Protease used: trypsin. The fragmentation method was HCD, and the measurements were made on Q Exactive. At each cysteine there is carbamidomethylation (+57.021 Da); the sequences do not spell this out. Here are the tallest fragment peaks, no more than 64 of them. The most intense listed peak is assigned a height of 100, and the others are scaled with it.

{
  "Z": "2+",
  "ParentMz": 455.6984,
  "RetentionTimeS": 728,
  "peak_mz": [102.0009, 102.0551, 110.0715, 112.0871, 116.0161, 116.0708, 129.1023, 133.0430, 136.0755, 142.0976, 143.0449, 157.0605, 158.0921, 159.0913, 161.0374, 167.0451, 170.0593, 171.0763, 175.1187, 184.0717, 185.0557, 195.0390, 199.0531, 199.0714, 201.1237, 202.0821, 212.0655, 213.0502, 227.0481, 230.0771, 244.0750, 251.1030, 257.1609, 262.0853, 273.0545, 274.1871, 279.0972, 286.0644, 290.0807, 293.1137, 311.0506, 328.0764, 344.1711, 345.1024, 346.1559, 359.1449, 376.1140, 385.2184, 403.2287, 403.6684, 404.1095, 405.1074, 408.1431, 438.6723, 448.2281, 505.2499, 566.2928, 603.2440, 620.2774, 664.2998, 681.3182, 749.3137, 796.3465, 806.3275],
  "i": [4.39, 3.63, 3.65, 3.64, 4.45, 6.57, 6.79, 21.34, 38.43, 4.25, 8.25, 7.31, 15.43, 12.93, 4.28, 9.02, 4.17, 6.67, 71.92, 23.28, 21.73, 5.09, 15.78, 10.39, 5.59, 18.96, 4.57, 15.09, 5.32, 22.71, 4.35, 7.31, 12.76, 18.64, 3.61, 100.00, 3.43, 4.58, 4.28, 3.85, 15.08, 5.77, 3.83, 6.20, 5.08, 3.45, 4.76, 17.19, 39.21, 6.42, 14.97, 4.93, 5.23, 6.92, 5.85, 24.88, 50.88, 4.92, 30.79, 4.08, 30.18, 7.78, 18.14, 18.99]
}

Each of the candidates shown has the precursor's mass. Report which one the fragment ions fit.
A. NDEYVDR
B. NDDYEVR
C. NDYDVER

The answer is B. For the b and y ions, the match counts are 4 for A, 8 for B and 5 for C.

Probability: 0.99
Identified fragments: immonium E = 102.0551 | immonium R-NH3 = 112.0871 | immonium Y = 136.0755 | y1-NH3 = 158.0921 | y1 = 175.1187 | a2 = 202.0821 | b2-H2O = 212.0655 | b2-NH3 = 213.0502 | b2 = 230.0771 | internal-DY-CO = 251.1030 | y2-NH3 = 257.1609 | y2 = 274.1871 | internal-DY = 279.0972 | internal-YE = 293.1137 | b3-NH3 = 328.0764 | b3 = 345.1024 | y3-H2O = 385.2184 | y3 = 403.2287 | y4 = 566.2928 | y5 = 681.3182 | y6 = 796.3465